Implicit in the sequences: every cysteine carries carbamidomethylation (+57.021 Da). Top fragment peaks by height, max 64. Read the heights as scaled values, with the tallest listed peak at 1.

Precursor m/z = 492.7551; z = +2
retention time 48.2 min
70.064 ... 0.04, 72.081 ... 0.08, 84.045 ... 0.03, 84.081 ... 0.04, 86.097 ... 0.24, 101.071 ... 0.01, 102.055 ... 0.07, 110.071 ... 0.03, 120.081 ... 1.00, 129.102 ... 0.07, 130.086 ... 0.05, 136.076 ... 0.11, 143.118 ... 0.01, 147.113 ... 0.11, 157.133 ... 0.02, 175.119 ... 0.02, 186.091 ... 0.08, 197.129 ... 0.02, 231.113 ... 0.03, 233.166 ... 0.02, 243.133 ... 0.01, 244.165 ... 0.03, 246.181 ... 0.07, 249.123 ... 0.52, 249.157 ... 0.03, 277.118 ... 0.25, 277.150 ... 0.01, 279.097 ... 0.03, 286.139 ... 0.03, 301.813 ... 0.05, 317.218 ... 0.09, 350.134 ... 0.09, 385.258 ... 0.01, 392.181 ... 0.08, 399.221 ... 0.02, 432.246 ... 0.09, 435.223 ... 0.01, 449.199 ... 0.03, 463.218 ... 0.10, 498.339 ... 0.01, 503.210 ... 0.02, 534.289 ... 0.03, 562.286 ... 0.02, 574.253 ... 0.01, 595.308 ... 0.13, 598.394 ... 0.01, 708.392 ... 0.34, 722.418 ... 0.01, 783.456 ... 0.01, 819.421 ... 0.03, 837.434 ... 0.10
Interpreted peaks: y1 at 147.113, y2 at 246.181, y3 at 317.218, y4 at 432.246, y5 at 595.308, y6 at 708.392, y7 at 837.434, b2 at 277.118, y1-H2O at 129.102, y1-NH3 at 130.086, y7-H2O at 819.421, a2 at 249.123, internal EL at 243.133, internal YD at 279.097, internal DAV at 286.139, internal YDA at 350.134, internal LYD at 392.181, internal YDAV at 449.199, internal LYDA at 463.218, imm. V at 72.081, imm. E-H2O at 84.045, imm. K-NH3 at 84.081, imm. L/I at 86.097, imm. E at 102.055, imm. F at 120.081, imm. Y at 136.076
Leading candidate: FELYDAVK
Reliability: 99%
Calculated mass: 983.4964 Da; Precursor mass error: -0.8 ppm; From protein: Glutathione S-transferase (SMACR_12864, A0A8S8ZIX0); Location: 295-302; Organism: Sordaria macrospora; Stretches of unproven order: none

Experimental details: Organism: Sordaria macrospora. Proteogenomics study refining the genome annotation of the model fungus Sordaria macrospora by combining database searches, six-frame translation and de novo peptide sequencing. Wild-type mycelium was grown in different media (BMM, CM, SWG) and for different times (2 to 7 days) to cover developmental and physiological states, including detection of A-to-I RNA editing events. Conditions of this sample: strain: R19027 (wild type); genotype: wild type; genome: PRJNA391581; material: mycelium; time: 7 days; medium: BMM liquid medium; method: trypsin digestion, pH 8. Proteolysis: trypsin.